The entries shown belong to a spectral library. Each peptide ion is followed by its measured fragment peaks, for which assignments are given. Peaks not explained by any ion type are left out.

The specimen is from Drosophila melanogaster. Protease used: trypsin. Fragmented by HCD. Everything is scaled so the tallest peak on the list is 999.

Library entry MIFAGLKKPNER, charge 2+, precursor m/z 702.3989
104.054   105 <imm M>
120.081   228 <imm F>
175.120   312 <y1+>
217.138   999 <a2+>
245.133   633 <b2+>
257.198   67 <int(KK)>
276.135   161 <int(FAG)>
389.220   95 <int(IFAG)>
392.202   303 <b3+>
471.282   106 <y8++>
492.266   71 <a5+>
506.800   171 <y9++>
515.259   779 <y4+>
520.260   168 <b5+>
580.335   693 <y10++>
605.350   88 <a6+>
633.343   70 <b6+>
636.879   91 <y11++>
643.355   632 <y5+>
693.891   60 <precursor-NH3++>
771.451   691 <y6+>
884.536   188 <y7+>
889.533   120 <b8+>
941.557   741 <y8+>
1012.594   510 <y9+>
1159.663   624 <y10+>
1229.674   58 <b11+>
Chance of being right: 0.99

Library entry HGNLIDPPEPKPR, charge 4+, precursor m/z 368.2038
110.072   498 <imm H>
175.120   522 <y1+>
195.088   171 <b2+>
291.120   287 <b3-H2O+>
309.132   516 <b3+>
394.221   259 <a4+>
410.739   464 <y7++>
422.216   999 <b4+>
497.322   618 <y4+>
723.417   677 <y6+>
Chance of being right: 0.99